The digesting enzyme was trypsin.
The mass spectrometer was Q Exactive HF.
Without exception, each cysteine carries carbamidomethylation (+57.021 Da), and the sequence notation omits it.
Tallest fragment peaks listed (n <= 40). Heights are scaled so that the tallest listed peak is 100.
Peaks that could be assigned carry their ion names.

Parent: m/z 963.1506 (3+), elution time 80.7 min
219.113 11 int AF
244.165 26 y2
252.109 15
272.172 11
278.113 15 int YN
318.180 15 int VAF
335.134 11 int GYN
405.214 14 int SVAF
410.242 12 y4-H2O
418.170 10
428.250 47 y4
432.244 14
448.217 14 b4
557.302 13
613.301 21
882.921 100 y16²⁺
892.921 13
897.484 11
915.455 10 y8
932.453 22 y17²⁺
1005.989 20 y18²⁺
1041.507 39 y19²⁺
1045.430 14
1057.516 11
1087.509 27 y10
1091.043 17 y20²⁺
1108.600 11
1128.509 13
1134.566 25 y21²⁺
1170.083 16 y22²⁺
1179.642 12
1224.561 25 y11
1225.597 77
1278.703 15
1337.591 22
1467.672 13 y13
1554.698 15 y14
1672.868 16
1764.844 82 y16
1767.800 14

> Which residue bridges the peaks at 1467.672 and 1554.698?
The interval measures 87.026 and matches serine (S), residue mass 87.032.

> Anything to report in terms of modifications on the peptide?
No.

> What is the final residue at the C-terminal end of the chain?
Lysine, i.e. K.

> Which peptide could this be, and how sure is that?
{"IGYNTASVAFVPISGWHGDNMLEPSPK": "90%"}

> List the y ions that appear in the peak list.
y2, y4, y8, y10, y11, y13, y14, y16, y17, y18, y19, y20, y21 and y22.